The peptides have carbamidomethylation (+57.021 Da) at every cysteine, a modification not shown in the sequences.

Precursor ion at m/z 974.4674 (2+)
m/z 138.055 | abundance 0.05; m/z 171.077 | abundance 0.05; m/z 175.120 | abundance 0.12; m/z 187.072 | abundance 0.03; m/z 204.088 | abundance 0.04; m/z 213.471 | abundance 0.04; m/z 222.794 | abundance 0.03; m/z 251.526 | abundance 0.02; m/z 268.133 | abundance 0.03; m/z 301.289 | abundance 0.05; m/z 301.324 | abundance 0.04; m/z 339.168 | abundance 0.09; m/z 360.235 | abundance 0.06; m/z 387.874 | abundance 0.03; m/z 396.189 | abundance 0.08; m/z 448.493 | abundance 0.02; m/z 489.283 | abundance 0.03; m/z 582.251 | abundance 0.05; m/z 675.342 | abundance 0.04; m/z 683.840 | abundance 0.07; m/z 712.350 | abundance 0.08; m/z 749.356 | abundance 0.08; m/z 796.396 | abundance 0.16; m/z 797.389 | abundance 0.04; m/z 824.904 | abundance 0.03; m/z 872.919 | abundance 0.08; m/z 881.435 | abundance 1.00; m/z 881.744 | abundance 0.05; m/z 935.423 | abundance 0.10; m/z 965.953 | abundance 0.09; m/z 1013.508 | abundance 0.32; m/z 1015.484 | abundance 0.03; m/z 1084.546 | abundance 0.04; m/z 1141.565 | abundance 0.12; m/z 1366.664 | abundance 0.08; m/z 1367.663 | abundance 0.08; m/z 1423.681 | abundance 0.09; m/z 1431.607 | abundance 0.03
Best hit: GEPGSAGPQGPPGPSGEEGKR
Assignment confidence: 90%
Formula: C80H126N26O31 | Error: +6.2 ppm | Matched intensity: 59% | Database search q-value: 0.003 | Organism: Homo sapiens | Neutral mass: 1946.920 Da
Ions assigned: {"y1": 175.120, "y3": 360.235, "y4": 489.283, "y6": 675.342, "y10": 1013.508, "y19 2+": 881.435, "b2": 187.072, "b11": 935.423, "y19-NH3 2+": 872.919, "prec-NH3 2+": 965.953, "PGPS internal": 339.168, "PGPSG internal": 396.189}

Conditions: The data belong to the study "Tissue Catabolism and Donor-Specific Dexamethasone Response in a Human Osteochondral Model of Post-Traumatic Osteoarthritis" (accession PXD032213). Sample organism: Homo sapiens. Sample details: material: explant culture medium; clinical group: normal (Collins grade 0-1); treatment: no treatment; time: pooled medium days 3-21; medium: low-glucose phenol red-free DMEM. Protein cleavage by trypsin. MS/MS on Q Exactive HF-X, fragmentation by HCD.